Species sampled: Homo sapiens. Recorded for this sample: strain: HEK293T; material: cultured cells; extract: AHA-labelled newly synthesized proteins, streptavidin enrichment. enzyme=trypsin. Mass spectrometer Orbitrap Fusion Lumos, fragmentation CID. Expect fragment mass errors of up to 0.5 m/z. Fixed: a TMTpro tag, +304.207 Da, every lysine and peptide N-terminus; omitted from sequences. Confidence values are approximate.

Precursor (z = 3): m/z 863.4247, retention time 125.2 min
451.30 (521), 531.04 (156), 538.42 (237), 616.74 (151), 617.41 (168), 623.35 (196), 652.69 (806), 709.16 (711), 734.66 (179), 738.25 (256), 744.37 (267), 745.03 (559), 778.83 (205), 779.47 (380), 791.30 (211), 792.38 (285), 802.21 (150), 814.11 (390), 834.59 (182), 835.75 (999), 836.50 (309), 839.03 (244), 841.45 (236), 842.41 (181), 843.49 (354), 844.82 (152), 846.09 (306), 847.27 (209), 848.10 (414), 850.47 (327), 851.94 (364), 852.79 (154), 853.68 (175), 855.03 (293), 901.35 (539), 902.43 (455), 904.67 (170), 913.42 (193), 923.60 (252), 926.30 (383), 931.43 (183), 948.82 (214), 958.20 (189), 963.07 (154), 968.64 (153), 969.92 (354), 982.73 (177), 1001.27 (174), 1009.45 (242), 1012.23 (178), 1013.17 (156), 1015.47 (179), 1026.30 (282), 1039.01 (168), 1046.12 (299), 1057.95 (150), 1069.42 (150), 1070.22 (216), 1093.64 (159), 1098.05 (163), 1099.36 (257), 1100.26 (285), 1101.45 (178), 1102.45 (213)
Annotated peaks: y3 at 451.30; y5 at 623.35; y6 at 738.25; y7 at 901.35; b10++ at 709.16; b14++ at 926.30; b16++ at 1012.23; b11++ or b4-H2O at 744.37
Best match: EAQEDELLALASIYDGDEFR (0.90)
PTMs: only the fixed ones | Precursor mass error: -3.5 ppm | Explained intensity: 17% | Taxon: Homo sapiens | Observed mass: 2587.252 Da | Order not fixed by the main ion series: E1-L10, A11-I13, E18-R20